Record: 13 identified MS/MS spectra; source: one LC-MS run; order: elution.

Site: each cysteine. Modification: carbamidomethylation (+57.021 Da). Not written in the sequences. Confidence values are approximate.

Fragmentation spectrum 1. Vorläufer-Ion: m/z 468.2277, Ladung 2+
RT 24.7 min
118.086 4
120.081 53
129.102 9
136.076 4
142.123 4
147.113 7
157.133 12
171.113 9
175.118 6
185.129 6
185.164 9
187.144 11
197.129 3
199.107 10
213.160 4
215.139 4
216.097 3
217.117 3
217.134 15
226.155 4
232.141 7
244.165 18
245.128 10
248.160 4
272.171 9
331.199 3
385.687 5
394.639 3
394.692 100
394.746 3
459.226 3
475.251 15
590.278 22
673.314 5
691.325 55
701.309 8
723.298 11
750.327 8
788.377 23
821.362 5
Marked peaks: {"y1 +K": 147.113, "y2 +P": 244.165, "y3 +S": 331.199, "y5 +GS": 475.251, "y6 +D": 590.278, "y7 +T": 691.325, "y8 +P": 788.377, "y8^2": 394.692, "b2 +FP": 245.128, "y1-H2O": 129.102, "y2-H2O": 226.155, "y7-H2O": 673.314, "y8-H2O^2": 385.687, "a2": 217.134, "precursor-H2O^2": 459.226, "internal PT-CO": 171.113, "internal PT": 199.107, "Imm-F": 120.081}
Assignment: FPTDGSSPK
Estimated confidence: secure, 99%
PTMs: none | Calculated monoisotopic mass: 934.4396 Da | Backbone bonds with an ion: 7 of 8 | Residues the ladder does not order: G5-S6

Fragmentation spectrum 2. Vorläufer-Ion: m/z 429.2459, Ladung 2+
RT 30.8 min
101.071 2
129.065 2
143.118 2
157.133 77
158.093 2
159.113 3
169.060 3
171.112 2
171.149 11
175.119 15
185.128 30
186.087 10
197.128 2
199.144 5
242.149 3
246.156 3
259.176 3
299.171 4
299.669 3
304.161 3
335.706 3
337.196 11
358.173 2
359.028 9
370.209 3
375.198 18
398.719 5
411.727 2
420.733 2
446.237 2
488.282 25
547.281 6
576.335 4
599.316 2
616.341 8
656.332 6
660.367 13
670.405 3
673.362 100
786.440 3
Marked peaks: {"y1 +R": 175.119, "y2 +E": 304.161, "y3 +A": 375.198, "y4 +I": 488.282, "y5 +Q": 616.341, "y6 +G": 673.362, "y7 +L": 786.440, "b2 +AL": 185.128, "b3 +G": 242.149, "b4 +Q": 370.209, "y1-NH3": 158.093, "y3-NH3": 358.173, "y5-NH3": 599.316, "y5-H2O^2": 299.669, "y6-NH3": 656.332, "a2": 157.133, "precursor-NH3^2": 420.733, "internal LG-CO": 143.118, "internal LG": 171.112, "internal GQ": 186.087, "internal LGQ": 299.171, "Imm-Q": 101.071}
Assignment: ALGQIAER
Estimated confidence: secure, 99%
PTMs: none | Calculated monoisotopic mass: 856.4767 Da | Backbone bonds with an ion: 7 of 7 | Residues the ladder does not order: none

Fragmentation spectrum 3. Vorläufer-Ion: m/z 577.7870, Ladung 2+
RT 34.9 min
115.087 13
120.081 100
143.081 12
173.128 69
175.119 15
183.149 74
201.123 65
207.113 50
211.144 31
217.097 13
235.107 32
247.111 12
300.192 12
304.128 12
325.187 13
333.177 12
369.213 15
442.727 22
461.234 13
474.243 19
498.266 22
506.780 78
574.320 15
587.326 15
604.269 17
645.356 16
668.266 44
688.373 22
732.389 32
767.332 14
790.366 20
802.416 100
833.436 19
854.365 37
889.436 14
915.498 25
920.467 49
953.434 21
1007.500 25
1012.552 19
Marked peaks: {"y3 +EGK": 333.177, "y4 +Q": 461.234, "y5 +L": 574.320, "y6 +A": 645.356, "y7 +S": 732.389, "y8 +T": 833.436, "y9 +S": 920.467, "y10 +S": 1007.500, "b2 +FS": 235.107, "b2-H2O": 217.097, "b3-H2O": 304.128, "a2": 207.113, "Imm-F": 120.081}
Assignment: FSSTSALQEGK
Estimated confidence: secure, 99%
PTMs: none | Calculated monoisotopic mass: 1153.5615 Da | Backbone bonds with an ion: 8 of 10 | Residues the ladder does not order: E9-K11
Probably mixed in: AAPINTLNGQR (2+, m/z 577.82): b2 143.081, y1 175.119, y4 474.243, y5 587.326, y6 688.373, y7 802.416, y8 915.498, y9 1012.552

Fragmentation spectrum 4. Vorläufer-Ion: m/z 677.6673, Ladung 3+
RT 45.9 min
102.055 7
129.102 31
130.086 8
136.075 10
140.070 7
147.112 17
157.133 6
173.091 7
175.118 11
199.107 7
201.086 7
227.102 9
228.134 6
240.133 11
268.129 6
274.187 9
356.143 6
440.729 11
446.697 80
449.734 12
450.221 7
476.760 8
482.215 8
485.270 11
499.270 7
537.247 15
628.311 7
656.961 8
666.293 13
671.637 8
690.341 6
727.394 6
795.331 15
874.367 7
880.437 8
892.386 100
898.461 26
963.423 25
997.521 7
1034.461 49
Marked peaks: {"y1 +K": 147.112, "y4 +SSE": 450.221, "y5 +S": 537.247, "y6 +E": 666.293, "y7 +E": 795.331, "y8 +P": 892.386, "y8^2": 446.697, "y9 +A": 963.423, "y9^2": 482.215, "y10 +A": 1034.461, "b7": 727.394, "b9 +NG": 898.461, "b9^2": 449.734, "b10 +V": 997.521, "b10^2": 499.270, "y1-H2O": 129.102, "y1-NH3": 130.086, "y3-H2O^2": 173.091, "b2-H2O": 240.133, "b9-H2O^2": 440.729, "a1": 102.055, "internal PE-CO": 199.107, "internal PE": 227.102, "internal GVA": 228.134, "internal PEE": 356.143}
Assignment: EKVEGLANGVAAPEESSSEK
Estimated confidence: secure, 99%
PTMs: none | Calculated monoisotopic mass: 2029.9804 Da | Backbone bonds with an ion: 10 of 19 | Residues the ladder does not order: E1-A7, N8-G9, S17-E19

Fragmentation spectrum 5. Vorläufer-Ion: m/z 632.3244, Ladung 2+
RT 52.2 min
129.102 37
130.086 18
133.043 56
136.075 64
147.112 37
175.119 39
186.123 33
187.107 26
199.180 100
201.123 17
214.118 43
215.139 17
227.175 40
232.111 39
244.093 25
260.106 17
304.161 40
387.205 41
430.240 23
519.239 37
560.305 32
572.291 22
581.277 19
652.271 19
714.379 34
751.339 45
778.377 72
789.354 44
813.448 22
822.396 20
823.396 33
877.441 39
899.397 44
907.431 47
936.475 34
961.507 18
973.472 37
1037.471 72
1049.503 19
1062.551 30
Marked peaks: {"y1 +K": 147.112, "y6": 560.305, "y8 +M(ox)A": 778.377, "y9 +V": 877.441, "y10 +C": 1037.471, "y10^2": 519.239, "b2 +LL": 227.175, "b3 +C": 387.205, "y1-H2O": 129.102, "y1-NH3": 130.086, "y8-CH4SO": 714.379, "y9-CH4SO": 813.448, "y10-CH4SO": 973.472, "a2": 199.180, "internal GEG": 244.093, "Imm-C(cam)": 133.043}
Assignment: LLCVM(ox)AGEGAVK
Estimated confidence: probable, 90%
PTMs: oxidation on M5 | Calculated monoisotopic mass: 1262.6363 Da | Backbone bonds with an ion: 5 of 11 | Residues the ladder does not order: M5-A6, G7-V11

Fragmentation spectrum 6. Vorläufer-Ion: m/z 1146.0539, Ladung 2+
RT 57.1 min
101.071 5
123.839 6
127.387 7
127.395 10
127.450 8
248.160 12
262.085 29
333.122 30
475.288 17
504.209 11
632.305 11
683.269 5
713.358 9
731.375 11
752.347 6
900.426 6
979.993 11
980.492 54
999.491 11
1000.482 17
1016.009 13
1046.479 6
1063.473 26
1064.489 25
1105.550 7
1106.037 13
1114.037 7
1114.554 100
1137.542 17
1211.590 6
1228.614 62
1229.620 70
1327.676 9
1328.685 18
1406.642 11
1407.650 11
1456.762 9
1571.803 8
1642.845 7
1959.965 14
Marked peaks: {"y2 +TK": 248.160, "y4 +NL": 475.288, "y11": 1228.614, "y12 +V": 1327.676, "y18^2": 979.993, "b2 +M(ox)N": 262.085, "b3 +A": 333.122, "y11-NH3": 1211.590, "b10-CH4SO": 999.491, "b20-NH3^2": 1064.489, "precursor-NH3^2": 1137.542, "internal PGYAD": 504.209, "internal PGYADK": 632.305, "Imm-Q": 101.071, "y11 13C": 1229.620}
Assignment: M(ox)NAPGYADKVPANVQEDNLTK
Estimated confidence: probable, 90%
PTMs: oxidation on M1 | Calculated monoisotopic mass: 2290.0900 Da | Backbone bonds with an ion: 6 of 20 | Residues the ladder does not order: M1-N2, P4-K9, P11-D17, N18-L19, T20-K21

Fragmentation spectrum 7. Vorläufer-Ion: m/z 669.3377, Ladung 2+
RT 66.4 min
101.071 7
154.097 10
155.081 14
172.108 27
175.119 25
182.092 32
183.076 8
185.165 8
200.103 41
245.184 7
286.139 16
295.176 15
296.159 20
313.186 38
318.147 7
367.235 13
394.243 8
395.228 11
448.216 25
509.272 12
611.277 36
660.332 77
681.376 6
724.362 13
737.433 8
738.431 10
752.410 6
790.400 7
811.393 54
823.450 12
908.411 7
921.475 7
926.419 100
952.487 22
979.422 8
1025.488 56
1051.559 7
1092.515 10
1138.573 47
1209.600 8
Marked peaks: {"y1 +R": 175.119, "y4 +GTD": 448.216, "y5 +Y": 611.277, "y6 +L": 724.362, "y7 +S": 811.393, "y8 +D": 926.419, "y9 +V": 1025.488, "y10 +L": 1138.573, "y11 +A": 1209.600, "b2 +QA": 200.103, "b3 +L": 313.186, "y8-H2O": 908.411, "b2-H2O": 182.092, "b2-NH3": 183.076, "b3-H2O": 295.176, "b3-NH3": 296.159, "b4-H2O": 394.243, "b4-NH3": 395.228, "b5-H2O": 509.272, "a1": 101.071, "a2": 172.108, "precursor-H2O^2": 660.332}
Assignment: QALVDSLYGTDR
Estimated confidence: secure, 99%
PTMs: none | Calculated monoisotopic mass: 1336.6623 Da | Backbone bonds with an ion: 9 of 11 | Residues the ladder does not order: G9-D11

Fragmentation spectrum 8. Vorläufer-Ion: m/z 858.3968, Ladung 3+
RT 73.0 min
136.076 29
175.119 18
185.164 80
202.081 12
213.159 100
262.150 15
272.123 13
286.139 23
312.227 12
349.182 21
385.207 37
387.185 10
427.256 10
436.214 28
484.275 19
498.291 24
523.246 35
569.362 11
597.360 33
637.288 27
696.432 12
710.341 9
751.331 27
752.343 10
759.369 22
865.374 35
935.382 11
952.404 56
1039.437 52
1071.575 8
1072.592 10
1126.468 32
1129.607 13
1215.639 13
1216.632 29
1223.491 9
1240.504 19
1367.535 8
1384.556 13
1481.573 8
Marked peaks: {"y1 +R": 175.119, "y2 +S": 262.150, "y3 +S": 349.182, "y4 +S": 436.214, "y5 +S": 523.246, "y6 +N": 637.288, "y7 +N": 751.331, "y8 +N": 865.374, "y9 +S": 952.404, "y10 +S": 1039.437, "y11 +S": 1126.468, "y12 +N": 1240.504, "y14 +GS": 1384.556, "b2 +VL": 213.159, "b3 +V": 312.227, "b4 +D": 427.256, "b5 +G": 484.275, "b6 +L": 597.360, "b7 +V": 696.432, "y9-NH3": 935.382, "y12-NH3": 1223.491, "y14-NH3": 1367.535, "y15-NH3": 1481.573, "a2": 185.164, "a6": 569.362, "internal SN": 202.081, "internal VDG": 272.123, "internal DGL": 286.139, "internal LVDG": 385.207, "Imm-Y": 136.076}
Assignment: VLVDGLVDTYNGSNSSSNNNSSSSR
Estimated confidence: secure, 99%
PTMs: none | Calculated monoisotopic mass: 2572.1637 Da | Backbone bonds with an ion: 19 of 24 | Residues the ladder does not order: V1-L2, D8-N11, G12-S13

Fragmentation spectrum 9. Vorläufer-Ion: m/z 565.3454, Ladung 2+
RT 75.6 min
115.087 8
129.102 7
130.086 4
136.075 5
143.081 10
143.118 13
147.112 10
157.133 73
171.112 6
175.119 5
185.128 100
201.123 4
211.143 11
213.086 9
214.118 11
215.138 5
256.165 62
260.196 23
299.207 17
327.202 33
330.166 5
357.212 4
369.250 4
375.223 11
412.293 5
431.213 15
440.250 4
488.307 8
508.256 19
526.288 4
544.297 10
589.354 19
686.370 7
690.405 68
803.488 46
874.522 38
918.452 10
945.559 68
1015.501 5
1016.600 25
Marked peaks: {"y1 +K": 147.112, "y2 +I": 260.196, "y3 +D": 375.223, "y4 +L": 488.307, "y5 +T": 589.354, "y6 +T": 690.405, "y7 +I": 803.488, "y8 +A": 874.522, "y9 +A": 945.559, "y10 +A": 1016.600, "b2 +LA": 185.128, "b3 +A": 256.165, "b4 +A": 327.202, "y1-H2O": 129.102, "y1-NH3": 130.086, "y3-H2O": 357.212, "a2": 157.133, "a4": 299.207, "internal AA-CO": 115.087, "internal AA": 143.081, "internal AAA": 214.118, "internal IT": 215.138, "internal TLD": 330.166, "internal TTLD": 431.213}
Assignment: LAAAITTLDIK
Estimated confidence: secure, 99%
PTMs: none | Calculated monoisotopic mass: 1128.6754 Da | Backbone bonds with an ion: 10 of 10 | Residues the ladder does not order: none

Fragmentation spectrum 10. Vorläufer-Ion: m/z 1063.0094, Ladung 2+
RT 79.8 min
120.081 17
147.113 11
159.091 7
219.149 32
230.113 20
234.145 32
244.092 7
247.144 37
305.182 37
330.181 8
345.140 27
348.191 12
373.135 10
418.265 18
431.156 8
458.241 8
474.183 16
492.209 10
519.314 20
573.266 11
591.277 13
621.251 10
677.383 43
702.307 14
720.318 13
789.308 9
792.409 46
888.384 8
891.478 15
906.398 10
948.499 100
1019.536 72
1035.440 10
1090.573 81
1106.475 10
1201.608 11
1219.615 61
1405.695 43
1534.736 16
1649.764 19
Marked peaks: {"y1 +K": 147.113, "y2 +S": 234.145, "y3 +A": 305.182, "y4 +L": 418.265, "y5 +T": 519.314, "y7 +GT": 677.383, "y8 +D": 792.409, "y9 +V": 891.478, "y10 +G": 948.499, "y11 +A": 1019.536, "y12 +A": 1090.573, "y13 +E": 1219.615, "y14 +W": 1405.695, "y15 +E": 1534.736, "y16 +D": 1649.764, "b2 +VF": 247.144, "b3 +T": 348.191, "b5 +QD": 591.277, "b6 +E": 720.318, "b7 +W": 906.398, "b8 +E": 1035.440, "b9 +A": 1106.475, "y13-H2O": 1201.608, "b3-H2O": 330.181, "b4-H2O": 458.241, "b5-H2O": 573.266, "b6-H2O": 702.307, "b7-H2O": 888.384, "a2": 219.149, "internal TQ": 230.113, "internal QD": 244.092, "internal TQD": 345.140, "internal QDE": 373.135, "internal DEW": 431.156, "internal TQDE": 474.183, "internal FTQD": 492.209, "Imm-F": 120.081, "Imm-W": 159.091}
Assignment: VFTQDEWEAAGVDGTTLASK
Estimated confidence: secure, 99%
PTMs: none | Calculated monoisotopic mass: 2124.0011 Da | Backbone bonds with an ion: 17 of 19 | Residues the ladder does not order: V1-F2, G14-T15

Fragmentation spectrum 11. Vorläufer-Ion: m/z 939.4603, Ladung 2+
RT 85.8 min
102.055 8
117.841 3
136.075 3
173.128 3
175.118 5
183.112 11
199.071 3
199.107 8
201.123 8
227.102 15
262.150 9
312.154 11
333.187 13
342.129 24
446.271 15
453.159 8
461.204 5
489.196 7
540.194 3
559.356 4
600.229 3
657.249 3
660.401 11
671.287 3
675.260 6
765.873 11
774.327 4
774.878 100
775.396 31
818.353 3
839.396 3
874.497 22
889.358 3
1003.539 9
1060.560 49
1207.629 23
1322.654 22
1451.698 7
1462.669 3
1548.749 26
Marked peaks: {"y1 +R": 175.118, "y2 +S": 262.150, "y3 +A": 333.187, "y4 +L": 446.271, "y5 +I": 559.356, "y6 +T": 660.401, "y8 +VD": 874.497, "y9 +E": 1003.539, "y10 +G": 1060.560, "y11 +F": 1207.629, "y12 +D": 1322.654, "y13 +E": 1451.698, "y14 +P": 1548.749, "y14^2": 774.878, "y15^2 +E": 839.396, "b2 +IS": 201.123, "b6": 671.287, "b7 +F": 818.353, "y14-H2O^2": 765.873, "b2-H2O": 183.112, "b3-H2O": 312.154, "a2": 173.128, "internal EP-CO": 199.107, "internal EP": 227.102, "internal PED": 342.129, "internal PEDF": 489.196, "internal PEDFGE": 675.260, "Imm-E": 102.055}
Assignment: ISEPEDFGEVDTILASR
Estimated confidence: secure, 99%
PTMs: none | Calculated monoisotopic mass: 1876.9054 Da | Backbone bonds with an ion: 14 of 16 | Residues the ladder does not order: I1-S2, V10-D11

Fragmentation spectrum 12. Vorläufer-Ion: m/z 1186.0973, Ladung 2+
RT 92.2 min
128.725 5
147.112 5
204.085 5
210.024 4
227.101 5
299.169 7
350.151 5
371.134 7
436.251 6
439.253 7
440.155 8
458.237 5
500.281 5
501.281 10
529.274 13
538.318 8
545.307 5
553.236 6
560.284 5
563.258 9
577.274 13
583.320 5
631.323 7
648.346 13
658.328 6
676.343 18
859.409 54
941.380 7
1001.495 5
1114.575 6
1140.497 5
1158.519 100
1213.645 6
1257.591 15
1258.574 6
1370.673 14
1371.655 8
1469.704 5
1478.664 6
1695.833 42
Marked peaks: {"y1 +K": 147.112, "y8": 859.409, "y11 +PSD": 1158.519, "y12 +V": 1257.591, "y13 +L": 1370.673, "y16 +PEV": 1695.833, "b5": 458.237, "b6 +A": 529.274, "b7 +F": 676.343, "b10 +PEV": 1001.495, "b11 +L": 1114.575, "b12 +V": 1213.645, "y11-H2O": 1140.497, "b7-H2O": 658.328, "a6": 501.281, "a7": 648.346, "internal PE": 227.101, "internal GGLA": 299.169, "internal PEVL": 439.253, "internal PEVLV": 538.318}
Assignment: MVGGLAFPEVLVPSDPSQDVDAK
Estimated confidence: probable, 90%
PTMs: none | Calculated monoisotopic mass: 2370.1777 Da | Backbone bonds with an ion: 8 of 22 | Residues the ladder does not order: M1-L5, P8-V10, P13-D15, P16-A22

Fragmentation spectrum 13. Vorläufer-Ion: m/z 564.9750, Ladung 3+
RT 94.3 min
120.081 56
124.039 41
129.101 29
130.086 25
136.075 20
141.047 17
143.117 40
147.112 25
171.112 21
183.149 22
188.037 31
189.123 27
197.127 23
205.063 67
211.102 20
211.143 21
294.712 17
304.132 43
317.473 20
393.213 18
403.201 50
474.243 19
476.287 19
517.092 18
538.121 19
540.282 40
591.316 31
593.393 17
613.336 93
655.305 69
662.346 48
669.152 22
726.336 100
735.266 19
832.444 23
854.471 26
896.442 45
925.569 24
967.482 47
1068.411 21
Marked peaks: {"y1 +K": 147.112, "y3 +M(ox)V": 393.213, "y4 +F": 540.282, "y5 +D": 655.305, "y6 +A": 726.336, "y8 +GI": 896.442, "y9 +A": 967.482, "b2 +GM(ox)": 205.063, "b3 +V": 304.132, "b4 +V": 403.201, "b6 +PL": 613.336, "b9 +IAG": 854.471, "y1-H2O": 129.101, "y1-NH3": 130.086, "y4-CH4SO": 476.287, "y6-CH4SO": 662.346, "internal GI-CO": 143.117, "internal GI": 171.112, "internal PL-CO": 183.149, "internal VP": 197.127, "internal PL": 211.143, "Imm-F": 120.081}
Assignment: GM(ox)VVPLIAGIADFM(ox)VK
Estimated confidence: secure, 99%
PTMs: oxidation on M2 and oxidation on M14 | Calculated monoisotopic mass: 1691.8990 Da | Backbone bonds with an ion: 12 of 15 | Residues the ladder does not order: G1-M2, P5-L6, M14-V15

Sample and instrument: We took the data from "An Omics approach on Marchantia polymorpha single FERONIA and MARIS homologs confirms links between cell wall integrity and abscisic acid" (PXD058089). Species of origin: Marchantia polymorpha. Protease for the digest: trypsin. Instrument = Q Exactive Plus; fragmentation = HCD.